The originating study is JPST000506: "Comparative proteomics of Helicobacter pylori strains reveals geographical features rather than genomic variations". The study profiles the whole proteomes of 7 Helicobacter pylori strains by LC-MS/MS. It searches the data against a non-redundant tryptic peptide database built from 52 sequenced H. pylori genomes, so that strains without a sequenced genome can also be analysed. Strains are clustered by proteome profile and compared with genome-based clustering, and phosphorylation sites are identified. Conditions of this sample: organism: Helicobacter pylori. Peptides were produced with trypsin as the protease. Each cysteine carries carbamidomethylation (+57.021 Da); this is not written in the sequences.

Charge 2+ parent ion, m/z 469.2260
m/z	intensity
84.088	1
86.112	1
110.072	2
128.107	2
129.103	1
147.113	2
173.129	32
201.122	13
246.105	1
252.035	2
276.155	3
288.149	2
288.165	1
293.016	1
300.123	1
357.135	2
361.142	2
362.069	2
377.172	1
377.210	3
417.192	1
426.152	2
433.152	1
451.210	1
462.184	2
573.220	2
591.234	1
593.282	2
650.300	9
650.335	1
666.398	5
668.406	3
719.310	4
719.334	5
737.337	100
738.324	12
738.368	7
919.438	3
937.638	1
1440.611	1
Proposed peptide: SISGTDTEK (99%)
Modified residues: none
Molecular formula: C37H64N10O18
Precursor error: -2.7 ppm
Explained intensity: 72%
Bonds covered: 6 of 8
Species: Helicobacter pylori
Observed mass: 936.437 Da
Order not shown by the fragments: S1-I2, T5-D6
Marked peaks: y1-H2O (129.103), y1 (147.113), a2 (173.129), b2 (201.122), int. SGT (246.105), y2 (276.155), b3 (288.149), y3 (377.210), y8-NH3++ (417.192), y5 (593.282), y6 (650.300), y7-H2O (719.310), y7 (737.337)